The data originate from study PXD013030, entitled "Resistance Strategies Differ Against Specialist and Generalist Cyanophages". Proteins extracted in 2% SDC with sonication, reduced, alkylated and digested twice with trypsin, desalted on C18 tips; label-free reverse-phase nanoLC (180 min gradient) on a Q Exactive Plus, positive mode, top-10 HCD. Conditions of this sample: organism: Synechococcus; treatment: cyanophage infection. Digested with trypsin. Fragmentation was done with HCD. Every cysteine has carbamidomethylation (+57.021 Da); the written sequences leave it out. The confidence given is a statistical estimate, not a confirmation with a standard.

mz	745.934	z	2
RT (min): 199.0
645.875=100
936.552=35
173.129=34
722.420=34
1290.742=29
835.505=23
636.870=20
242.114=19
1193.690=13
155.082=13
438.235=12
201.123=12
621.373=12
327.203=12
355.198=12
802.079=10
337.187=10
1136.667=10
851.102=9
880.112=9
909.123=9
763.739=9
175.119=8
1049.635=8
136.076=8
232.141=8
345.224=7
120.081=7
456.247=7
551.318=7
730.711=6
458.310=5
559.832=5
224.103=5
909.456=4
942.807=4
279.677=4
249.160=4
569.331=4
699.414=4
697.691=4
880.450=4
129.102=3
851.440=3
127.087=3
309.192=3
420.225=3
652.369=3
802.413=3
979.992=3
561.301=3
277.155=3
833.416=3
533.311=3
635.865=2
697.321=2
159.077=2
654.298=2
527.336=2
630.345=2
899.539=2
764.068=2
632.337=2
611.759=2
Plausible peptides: {"TVPGSLTITYILGR": "99%"}
PTMs: none; Calculated mass: 1489.8504 Da; Explained intensity: 75%; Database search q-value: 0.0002; Order not shown by the fragments: T1-V2
Fragment assignments:
y1 175.119
y2 232.141
y3 345.224
y4 458.310
y5 621.373
y6 722.420
y7 835.505
y8 936.552
y9 1049.635
y10 1136.667
y11 1193.690
y12 1290.742
y12++ 645.875
b2 201.123
b4 355.198
y10-H2O++ 559.832
y12-H2O++ 636.870
b4-H2O 337.187
a2 173.129
a4 327.203
int(PG-CO) 127.087
int(PG) 155.082
int(PGS-H2O) 224.103
int(PGS) 242.114
int(YI-CO) 249.160
int(YI) 277.155
int(PGSLT) 456.247
int(PGSLTI) 569.331
imm Y 136.076